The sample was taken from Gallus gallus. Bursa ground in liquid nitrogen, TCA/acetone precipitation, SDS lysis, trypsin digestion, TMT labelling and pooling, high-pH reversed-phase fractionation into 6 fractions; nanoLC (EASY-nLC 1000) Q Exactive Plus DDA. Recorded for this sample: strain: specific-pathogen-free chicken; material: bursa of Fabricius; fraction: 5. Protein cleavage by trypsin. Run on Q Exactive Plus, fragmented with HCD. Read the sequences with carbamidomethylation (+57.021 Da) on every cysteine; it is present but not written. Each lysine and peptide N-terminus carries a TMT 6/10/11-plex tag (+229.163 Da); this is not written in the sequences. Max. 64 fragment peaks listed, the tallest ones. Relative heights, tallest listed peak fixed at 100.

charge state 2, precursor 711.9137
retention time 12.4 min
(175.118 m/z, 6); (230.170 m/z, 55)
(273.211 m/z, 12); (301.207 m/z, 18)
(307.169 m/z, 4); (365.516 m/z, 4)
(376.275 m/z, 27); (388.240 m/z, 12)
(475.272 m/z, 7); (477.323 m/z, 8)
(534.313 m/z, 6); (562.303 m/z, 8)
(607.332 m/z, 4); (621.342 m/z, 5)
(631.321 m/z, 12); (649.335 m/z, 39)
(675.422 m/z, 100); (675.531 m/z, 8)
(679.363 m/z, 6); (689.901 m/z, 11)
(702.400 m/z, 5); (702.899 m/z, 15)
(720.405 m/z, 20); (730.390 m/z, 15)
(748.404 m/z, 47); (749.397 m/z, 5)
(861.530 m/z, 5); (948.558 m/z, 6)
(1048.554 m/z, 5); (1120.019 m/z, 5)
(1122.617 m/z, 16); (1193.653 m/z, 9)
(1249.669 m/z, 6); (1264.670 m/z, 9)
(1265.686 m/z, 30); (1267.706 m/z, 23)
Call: ASSSSVPTTK [high, 99%]
Elemental formula: C55[13C]8H109N13[15N]2O21; Monoisotopic mass: 1421.8132 Da; Explained intensity: 72%; From protein: Methylmalonate-semialdehyde/malonate-semialdehyde dehydrogenase [acylating], mitochondrial (ALDH6A1, A0A8V0XYN4); Location: 35-44; Species: Gallus gallus; Measured neutral mass: 1421.813 Da; Specificity: one end was not made by the enzyme; Stretches of unproven order: P7-T8
Peak assignments:
mz,ion
376.275,y1+
477.323,y2+
675.422,y4+
861.530,y6+
948.558,y7+
1122.617,y9+
301.207,b1+
388.240,b2+
475.272,b3+
562.303,b4+
649.335,b5+
748.404,b6+
631.321,b5-H2O+
730.390,b6-H2O+
273.211,a1+
621.342,a5+
720.405,a6+
230.170,tag ion